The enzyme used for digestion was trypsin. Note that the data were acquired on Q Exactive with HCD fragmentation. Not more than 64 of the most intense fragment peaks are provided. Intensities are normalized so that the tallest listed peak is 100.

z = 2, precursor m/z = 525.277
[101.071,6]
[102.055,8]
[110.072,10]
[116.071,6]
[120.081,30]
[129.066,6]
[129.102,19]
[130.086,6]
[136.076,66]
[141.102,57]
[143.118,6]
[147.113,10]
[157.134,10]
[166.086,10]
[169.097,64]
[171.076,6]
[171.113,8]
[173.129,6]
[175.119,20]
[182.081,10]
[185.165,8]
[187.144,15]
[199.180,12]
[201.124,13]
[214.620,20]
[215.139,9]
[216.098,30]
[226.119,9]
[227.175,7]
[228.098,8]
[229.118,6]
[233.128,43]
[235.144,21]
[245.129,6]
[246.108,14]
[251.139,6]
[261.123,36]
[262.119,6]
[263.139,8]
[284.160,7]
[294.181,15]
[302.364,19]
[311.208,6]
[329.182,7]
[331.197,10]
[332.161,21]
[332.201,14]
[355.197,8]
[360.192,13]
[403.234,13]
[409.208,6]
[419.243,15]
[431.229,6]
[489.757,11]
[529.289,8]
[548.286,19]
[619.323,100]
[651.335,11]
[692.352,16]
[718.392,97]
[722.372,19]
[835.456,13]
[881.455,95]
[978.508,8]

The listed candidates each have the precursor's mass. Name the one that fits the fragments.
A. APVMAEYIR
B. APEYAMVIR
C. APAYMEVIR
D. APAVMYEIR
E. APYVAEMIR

Option E, APYVAEMIR.

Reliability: 99%
What each peak is:
102.055 immonium E
136.076 immonium Y
141.102 a2+
143.118 internal-VA-CO
169.097 b2+
171.113 internal-VA
175.119 y1+
233.128 internal-PY-CO
235.144 internal-YV-CO
261.123 internal-PY
263.139 internal-YV
332.161 b3+
360.192 internal-PYV
403.234 a4+
419.243 y3+
431.229 b4+
489.757 y8++
548.286 y4+
619.323 y5+
718.392 y6+
881.455 y7+
978.508 y8+